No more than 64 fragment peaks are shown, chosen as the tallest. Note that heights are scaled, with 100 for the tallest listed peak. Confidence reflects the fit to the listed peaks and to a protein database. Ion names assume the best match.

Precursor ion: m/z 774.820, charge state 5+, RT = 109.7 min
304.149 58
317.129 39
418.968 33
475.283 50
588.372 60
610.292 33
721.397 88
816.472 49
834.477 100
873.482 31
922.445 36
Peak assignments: [(475.283, "y(4)+"), (588.372, "y(5)+ +L"), (816.472, "y(7)+ +DI"), (721.397, "b(8)+"), (834.477, "b(9)+ +L")]
Interpretation: HVTVIGGGLMGAGIAQVAAATGHTVVLVDQTEDILAK(ac)SK
Match probability: 50%
Other possibilities: HVTVIGGGLMGAGIAQVAAATGHTVVLVDQTEDILAKSK(ac) 10%
Neutral mass: 3869.064 Da

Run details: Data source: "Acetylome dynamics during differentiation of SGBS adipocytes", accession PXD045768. Biological source: Homo sapiens. Sample details: strain: SGBS; material: differentiating adipocytes (cells); treatment: adipogenic differentiation; extract: acetyl-lysine immunoaffinity enriched peptides. The peptides result from digestion with trypsin. The instrument was Q Exactive HF.